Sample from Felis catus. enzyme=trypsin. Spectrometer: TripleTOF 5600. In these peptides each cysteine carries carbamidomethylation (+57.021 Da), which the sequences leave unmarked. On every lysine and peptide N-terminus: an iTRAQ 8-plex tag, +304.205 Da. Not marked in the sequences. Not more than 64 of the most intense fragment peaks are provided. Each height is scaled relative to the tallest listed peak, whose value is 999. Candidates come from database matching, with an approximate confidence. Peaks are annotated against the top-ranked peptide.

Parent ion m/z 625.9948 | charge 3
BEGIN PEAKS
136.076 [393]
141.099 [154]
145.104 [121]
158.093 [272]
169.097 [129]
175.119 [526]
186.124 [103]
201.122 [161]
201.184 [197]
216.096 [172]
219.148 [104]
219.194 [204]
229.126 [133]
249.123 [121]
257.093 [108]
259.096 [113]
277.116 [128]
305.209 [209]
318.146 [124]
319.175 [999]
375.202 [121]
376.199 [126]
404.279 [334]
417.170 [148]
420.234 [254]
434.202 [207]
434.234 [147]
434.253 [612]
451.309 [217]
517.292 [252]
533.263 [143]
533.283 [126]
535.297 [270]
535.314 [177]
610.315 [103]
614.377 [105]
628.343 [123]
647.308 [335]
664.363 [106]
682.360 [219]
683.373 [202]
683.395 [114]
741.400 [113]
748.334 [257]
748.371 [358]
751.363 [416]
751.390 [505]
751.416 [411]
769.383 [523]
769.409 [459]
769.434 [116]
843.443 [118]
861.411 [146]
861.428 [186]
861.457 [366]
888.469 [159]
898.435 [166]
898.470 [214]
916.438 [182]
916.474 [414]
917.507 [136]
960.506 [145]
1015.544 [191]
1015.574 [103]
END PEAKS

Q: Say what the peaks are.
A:
* 319.175 = y3
* 434.253 = b1
* 175.119 = y1
* 751.390 = b4-H2O
* 769.409 = b4
* 916.474 = b5
* 861.457 = y8
* 748.371 = y7
* 647.308 = y6
* 158.093 = y1-NH3
* 535.297 = b2
* 517.292 = b2-H2O
* 682.360 = b3
* 898.470 = b5-H2O
* 434.202 = y4
* 1015.544 = b6
* 417.170 = y4-NH3
* 960.506 = y9
* 533.263 = y5
* 249.123 = int(TF)
* 843.443 = y8-H2O
* 664.363 = b3-H2O

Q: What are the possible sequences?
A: ETFSFVLTNVDGSR
Match confidence: secure